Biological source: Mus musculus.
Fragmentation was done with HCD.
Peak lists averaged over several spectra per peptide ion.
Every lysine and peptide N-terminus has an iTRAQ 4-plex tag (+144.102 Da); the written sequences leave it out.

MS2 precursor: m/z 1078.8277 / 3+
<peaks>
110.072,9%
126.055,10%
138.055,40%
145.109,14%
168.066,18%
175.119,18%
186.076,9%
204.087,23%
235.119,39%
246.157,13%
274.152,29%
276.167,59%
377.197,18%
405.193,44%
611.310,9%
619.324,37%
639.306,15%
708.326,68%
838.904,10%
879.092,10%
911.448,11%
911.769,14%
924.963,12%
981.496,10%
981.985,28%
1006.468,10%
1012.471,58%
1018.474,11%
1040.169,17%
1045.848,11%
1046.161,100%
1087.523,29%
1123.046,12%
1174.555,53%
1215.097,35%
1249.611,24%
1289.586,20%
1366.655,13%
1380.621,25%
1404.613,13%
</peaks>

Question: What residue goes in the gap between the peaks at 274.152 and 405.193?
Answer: Measured gap 131.041 versus residue mass 131.040: a match to methionine (M).

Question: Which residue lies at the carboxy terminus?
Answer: Arginine, symbol R.

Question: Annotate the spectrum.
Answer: 175.119: y1 +R | 246.157: y2 +A | 377.197: y3 +M | 619.324: y5 +LE | 1087.523: y10 | 1174.555: y11 +S | 1289.586: y12 +D | 1404.613: y13 +D | 838.904: y14^2 +K | 981.496: y17^2 +SVV | 1215.097: y22^2 | 274.152: b1 +E | 405.193: b2 +M | 639.306: b4 +PH | 1249.611: y23-H3PO4^2 | 1366.655: y25-H3PO4^2 | 708.326: b5-H3PO4 | 981.985: b16-H3PO4^2 | 611.310: a4 | 1046.161: prec-H3PO4^3 | 235.119: internal PH | 110.072: imm H | 145.109: cleaved tag

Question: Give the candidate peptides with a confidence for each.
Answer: EMPHS[Phospho]PSGPESVVKDDSPAANDLEMAR [probable, 95%]

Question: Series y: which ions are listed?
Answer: y1, y2, y3, y5, y10, y11, y12, y13, y14, y17 and y22.

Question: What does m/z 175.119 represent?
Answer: m/z 175.119, ion y1, the last residue (R), charge 1+.

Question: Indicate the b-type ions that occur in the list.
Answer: b1, b2 and b4.